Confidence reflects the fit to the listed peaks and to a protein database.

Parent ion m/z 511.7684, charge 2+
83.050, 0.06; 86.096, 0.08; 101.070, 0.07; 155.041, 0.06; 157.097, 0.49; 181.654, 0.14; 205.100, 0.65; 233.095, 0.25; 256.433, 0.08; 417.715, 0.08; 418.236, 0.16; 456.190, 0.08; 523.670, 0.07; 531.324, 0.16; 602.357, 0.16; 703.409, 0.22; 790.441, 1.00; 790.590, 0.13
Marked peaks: y4 (418.236), y5 (531.324), y6 (602.357), y7 (703.409), y8 (790.441), b2 (233.095), a2 (205.100), Imm-L/I (86.096)
Call: TMSTALAATR
How sure: almost certain
PTMs: none; Elemental formula: C41H75N13O15S; Calculated mass: 1021.5226 Da; Mass error: -0.4 ppm; Matched intensity: 68%; Bond coverage: 5 of 9; Precursor neutral mass: 1021.522 Da

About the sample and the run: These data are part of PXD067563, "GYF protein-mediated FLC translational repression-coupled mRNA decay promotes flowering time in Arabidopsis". Sample species: Arabidopsis thaliana. Conditions of this sample: material: seedlings; time: 1 week old; genotype: wild type; treatment: GFP-Trap pull-down; extract: GFP-Trap immunoprecipitate, on-bead digest. Proteolytic enzyme: trypsin. Mass spectrometer: Orbitrap Eclipse. Fragmentation method: HCD.